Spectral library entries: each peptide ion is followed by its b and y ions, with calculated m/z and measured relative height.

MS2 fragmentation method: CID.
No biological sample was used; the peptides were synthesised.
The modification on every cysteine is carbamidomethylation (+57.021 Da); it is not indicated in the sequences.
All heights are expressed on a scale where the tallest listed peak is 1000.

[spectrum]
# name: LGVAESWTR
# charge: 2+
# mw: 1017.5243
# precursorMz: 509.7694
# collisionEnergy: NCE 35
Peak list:
1) mz=171.113 int=57 (b2)
2) mz=175.119 int=29 (y1)
3) mz=270.181 int=187 (b3)
4) mz=276.167 int=94 (y2)
5) mz=339.664 int=10 (y5^2+)
6) mz=341.218 int=135 (b4)
7) mz=375.182 int=8 (y6^2+)
8) mz=424.717 int=356 (y7^2+)
9) mz=453.227 int=39 (y8^2+)
10) mz=462.246 int=176 (y3)
11) mz=470.261 int=137 (b5)
12) mz=549.278 int=488 (y4)
13) mz=557.293 int=49 (b6)
14) mz=678.321 int=643 (y5)
15) mz=743.372 int=34 (b7)
16) mz=749.358 int=1000 (y6)
17) mz=844.420 int=31 (b8)
18) mz=848.426 int=152 (y7)
19) mz=905.448 int=152 (y8)

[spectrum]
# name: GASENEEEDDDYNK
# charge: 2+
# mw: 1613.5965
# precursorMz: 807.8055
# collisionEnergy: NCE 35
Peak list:
1) mz=261.156 int=126 (y2)
2) mz=345.140 int=44 (b4)
3) mz=424.219 int=348 (y3)
4) mz=459.183 int=53 (b5)
5) mz=514.196 int=6 (y8^2+)
6) mz=539.246 int=297 (y4)
7) mz=578.717 int=1 (y9^2+)
8) mz=588.226 int=162 (b6)
9) mz=635.739 int=177 (y10^2+)
10) mz=654.273 int=330 (y5)
11) mz=700.260 int=315 (y11^2+)
12) mz=717.269 int=142 (b7)
13) mz=743.776 int=834 (y12^2+)
14) mz=769.300 int=668 (y6)
15) mz=779.295 int=39 (y13^2+)
16) mz=846.311 int=166 (b8)
17) mz=898.342 int=776 (y7)
18) mz=961.338 int=152 (b9)
19) mz=1027.385 int=1000 (y8)
20) mz=1076.365 int=179 (b10)
21) mz=1156.428 int=439 (y9)
22) mz=1191.392 int=221 (b11)
23) mz=1270.471 int=536 (y10)
24) mz=1354.455 int=178 (b12)
25) mz=1399.513 int=52 (y11)
26) mz=1468.498 int=127 (b13)
27) mz=1486.545 int=43 (y12)

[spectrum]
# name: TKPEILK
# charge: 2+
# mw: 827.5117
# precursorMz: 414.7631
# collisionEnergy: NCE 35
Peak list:
1) mz=147.113 int=997 (y1)
2) mz=230.150 int=100 (b2)
3) mz=260.197 int=1000 (y2)
4) mz=285.168 int=232 (b5^2+)
5) mz=300.192 int=257 (y5^2+)
6) mz=327.203 int=326 (b3)
7) mz=364.239 int=714 (y6^2+)
8) mz=373.281 int=633 (y3)
9) mz=456.245 int=294 (b4)
10) mz=502.324 int=59 (y4)
11) mz=569.329 int=668 (b5)
12) mz=599.376 int=176 (y5)
13) mz=682.413 int=878 (b6)

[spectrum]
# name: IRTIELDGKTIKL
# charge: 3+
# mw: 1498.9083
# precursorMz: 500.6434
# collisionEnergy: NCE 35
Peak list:
1) mz=186.124 int=55 (b3^2+)
2) mz=187.144 int=33 (y3^2+)
3) mz=237.668 int=5 (y4^2+)
4) mz=260.197 int=86 (y2)
5) mz=270.192 int=45 (b2)
6) mz=301.715 int=29 (y5^2+)
7) mz=307.187 int=50 (b5^2+)
8) mz=330.226 int=675 (y6^2+)
9) mz=363.729 int=47 (b6^2+)
10) mz=371.240 int=34 (b3)
11) mz=373.281 int=43 (y3)
12) mz=387.740 int=101 (y7^2+)
13) mz=421.243 int=55 (b7^2+)
14) mz=444.282 int=233 (y8^2+)
15) mz=474.329 int=215 (y4)
16) mz=484.324 int=134 (b4)
17) mz=513.801 int=23 (b9^2+)
18) mz=564.325 int=105 (b10^2+)
19) mz=565.345 int=26 (y10^2+)
20) mz=602.424 int=53 (y5)
21) mz=613.367 int=698 (b5)
22) mz=620.867 int=196 (b11^2+)
23) mz=659.445 int=119 (y6)
24) mz=684.914 int=1000 (b12^2+)
25) mz=693.919 int=370 (y12^2+)
26) mz=726.451 int=152 (b6)
27) mz=774.472 int=132 (y7)
28) mz=841.478 int=553 (b7)
29) mz=887.556 int=37 (y8)
30) mz=898.499 int=52 (b8)
31) mz=1016.599 int=6 (y9)
32) mz=1026.594 int=50 (b9)
33) mz=1127.642 int=8 (b10)
34) mz=1129.683 int=1 (y10)
35) mz=1230.730 int=1 (y11)
36) mz=1240.726 int=14 (b11)

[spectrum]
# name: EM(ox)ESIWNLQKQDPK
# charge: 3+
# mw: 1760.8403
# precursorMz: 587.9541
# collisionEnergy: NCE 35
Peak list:
1) mz=180.100 int=1 (y3^2+)
2) mz=244.129 int=312 (y4^2+)
3) mz=244.166 int=312 (y2)
4) mz=277.085 int=17 (b2)
5) mz=308.177 int=7 (y5^2+)
6) mz=359.193 int=10 (y3)
7) mz=372.206 int=58 (y6^2+)
8) mz=406.128 int=9 (b3)
9) mz=428.748 int=38 (y7^2+)
10) mz=485.769 int=213 (y8^2+)
11) mz=487.251 int=30 (y4)
12) mz=578.809 int=1000 (y9^2+)
13) mz=606.244 int=5 (b5)
14) mz=615.346 int=8 (y5)
15) mz=635.351 int=411 (y10^2+)
16) mz=638.306 int=5 (b10^2+)
17) mz=678.867 int=504 (y11^2+)
18) mz=702.335 int=11 (b11^2+)
19) mz=743.388 int=745 (y12^2+)
20) mz=743.405 int=745 (y6)
21) mz=759.848 int=562 (b12^2+)
22) mz=792.323 int=6 (b6)
23) mz=808.375 int=4 (b13^2+)
24) mz=816.906 int=7 (y13^2+)
25) mz=856.489 int=2 (y7)
26) mz=906.366 int=4 (b7)
27) mz=970.532 int=4 (y8)
28) mz=1019.450 int=5 (b8)
29) mz=1147.509 int=6 (b9)
30) mz=1156.611 int=1 (y9)
31) mz=1275.604 int=3 (b10)

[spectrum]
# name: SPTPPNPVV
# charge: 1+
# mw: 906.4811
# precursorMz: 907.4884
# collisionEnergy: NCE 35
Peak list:
1) mz=286.140 int=1 (b3)
2) mz=314.207 int=20 (y3)
3) mz=383.193 int=4 (b4)
4) mz=428.250 int=11 (y4)
5) mz=480.245 int=3 (b5)
6) mz=525.303 int=48 (y5)
7) mz=594.288 int=176 (b6)
8) mz=622.356 int=1000 (y6)
9) mz=691.341 int=14 (b7)
10) mz=723.404 int=121 (y7)
11) mz=790.409 int=160 (b8)
12) mz=820.456 int=9 (y8)

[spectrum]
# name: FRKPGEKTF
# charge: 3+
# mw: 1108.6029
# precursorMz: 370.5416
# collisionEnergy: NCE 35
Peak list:
1) mz=152.592 int=1 (b2^2+)
2) mz=166.086 int=118 (y1)
3) mz=198.118 int=1 (y3^2+)
4) mz=216.640 int=11 (b3^2+)
5) mz=265.166 int=25 (b4^2+)
6) mz=267.134 int=27 (y2)
7) mz=291.150 int=1 (y5^2+)
8) mz=293.677 int=7 (b5^2+)
9) mz=304.177 int=39 (b2)
10) mz=339.676 int=128 (y6^2+)
11) mz=395.229 int=14 (y3)
12) mz=403.724 int=10 (y7^2+)
13) mz=422.245 int=589 (b7^2+)
14) mz=432.272 int=126 (b3)
15) mz=472.769 int=110 (b8^2+)
16) mz=481.775 int=1000 (y8^2+)
17) mz=524.271 int=9 (y4)
18) mz=529.325 int=1 (b4)
19) mz=581.293 int=31 (y5)
20) mz=586.346 int=5 (b5)
21) mz=678.346 int=12 (y6)
22) mz=715.389 int=34 (b6)
23) mz=806.441 int=1 (y7)
24) mz=843.484 int=1 (b7)

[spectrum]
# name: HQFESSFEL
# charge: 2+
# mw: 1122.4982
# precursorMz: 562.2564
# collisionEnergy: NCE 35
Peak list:
1) mz=261.145 int=70 (y2)
2) mz=266.125 int=2 (b2)
3) mz=358.654 int=1 (b6^2+)
4) mz=408.213 int=41 (y3)
5) mz=413.193 int=17 (b3)
6) mz=432.188 int=94 (b7^2+)
7) mz=495.245 int=29 (y4)
8) mz=496.709 int=1000 (b8^2+)
9) mz=542.236 int=97 (b4)
10) mz=582.277 int=42 (y5)
11) mz=629.268 int=60 (b5)
12) mz=711.320 int=11 (y6)
13) mz=716.300 int=125 (b6)
14) mz=858.388 int=2 (y7)
15) mz=863.368 int=282 (b7)
16) mz=986.447 int=1 (y8)
17) mz=992.411 int=326 (b8)

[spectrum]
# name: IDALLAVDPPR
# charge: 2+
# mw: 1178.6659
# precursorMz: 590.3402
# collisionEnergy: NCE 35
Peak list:
1) mz=175.119 int=14 (y1)
2) mz=229.118 int=33 (b2)
3) mz=272.172 int=21 (y2)
4) mz=292.164 int=1 (y5^2+)
5) mz=300.155 int=133 (b3)
6) mz=369.224 int=1000 (y3)
7) mz=384.224 int=6 (y7^2+)
8) mz=413.239 int=230 (b4)
9) mz=476.285 int=32 (y9^2+)
10) mz=484.251 int=566 (y4)
11) mz=526.324 int=306 (b5)
12) mz=583.320 int=258 (y5)
13) mz=597.361 int=85 (b6)
14) mz=654.357 int=656 (y6)
15) mz=696.429 int=357 (b7)
16) mz=767.441 int=364 (y7)
17) mz=811.456 int=564 (b8)
18) mz=880.525 int=46 (y8)
19) mz=908.509 int=12 (b9)
20) mz=951.562 int=49 (y9)
21) mz=1005.562 int=8 (b10)
22) mz=1066.589 int=14 (y10)

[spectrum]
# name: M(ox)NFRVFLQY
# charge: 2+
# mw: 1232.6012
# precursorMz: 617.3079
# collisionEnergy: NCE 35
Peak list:
1) mz=182.081 int=10 (y1)
2) mz=262.086 int=8 (b2)
3) mz=283.131 int=1 (b4^2+)
4) mz=310.140 int=94 (y2)
5) mz=332.665 int=1 (b5^2+)
6) mz=406.200 int=34 (b6^2+)
7) mz=409.154 int=12 (b3)
8) mz=413.235 int=1 (y6^2+)
9) mz=423.224 int=51 (y3)
10) mz=462.742 int=175 (b7^2+)
11) mz=486.769 int=2 (y7^2+)
12) mz=526.771 int=1000 (b8^2+)
13) mz=565.255 int=25 (b4)
14) mz=570.292 int=33 (y4)
15) mz=664.324 int=68 (b5)
16) mz=669.361 int=13 (y5)
17) mz=811.392 int=168 (b6)
18) mz=825.462 int=15 (y6)
19) mz=924.476 int=288 (b7)
20) mz=972.530 int=10 (y7)
21) mz=1052.535 int=42 (b8)
22) mz=1086.573 int=1 (y8)

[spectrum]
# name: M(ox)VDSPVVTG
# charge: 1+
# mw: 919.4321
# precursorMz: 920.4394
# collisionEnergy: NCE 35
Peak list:
1) mz=276.155 int=7 (y3)
2) mz=362.138 int=18 (b3)
3) mz=375.224 int=1 (y4)
4) mz=449.170 int=70 (b4)
5) mz=472.277 int=223 (y5)
6) mz=546.223 int=23 (b5)
7) mz=559.309 int=63 (y6)
8) mz=645.291 int=347 (b6)
9) mz=674.336 int=36 (y7)
10) mz=744.360 int=1000 (b7)
11) mz=773.404 int=5 (y8)
12) mz=845.407 int=689 (b8)

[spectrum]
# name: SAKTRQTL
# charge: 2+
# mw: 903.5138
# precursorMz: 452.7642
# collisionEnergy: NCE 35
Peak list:
1) mz=132.102 int=16 (y1)
2) mz=159.076 int=82 (b2)
3) mz=194.613 int=4 (b4^2+)
4) mz=233.150 int=91 (y2)
5) mz=259.158 int=3 (y4^2+)
6) mz=272.664 int=5 (b5^2+)
7) mz=287.171 int=39 (b3)
8) mz=336.693 int=84 (b6^2+)
9) mz=361.208 int=10 (y3)
10) mz=373.730 int=1000 (y6^2+)
11) mz=387.217 int=289 (b7^2+)
12) mz=388.219 int=143 (b4)
13) mz=409.248 int=243 (y7^2+)
14) mz=517.309 int=228 (y4)
15) mz=544.320 int=93 (b5)
16) mz=618.357 int=765 (y5)
17) mz=672.379 int=77 (b6)
18) mz=746.452 int=187 (y6)
19) mz=773.426 int=18 (b7)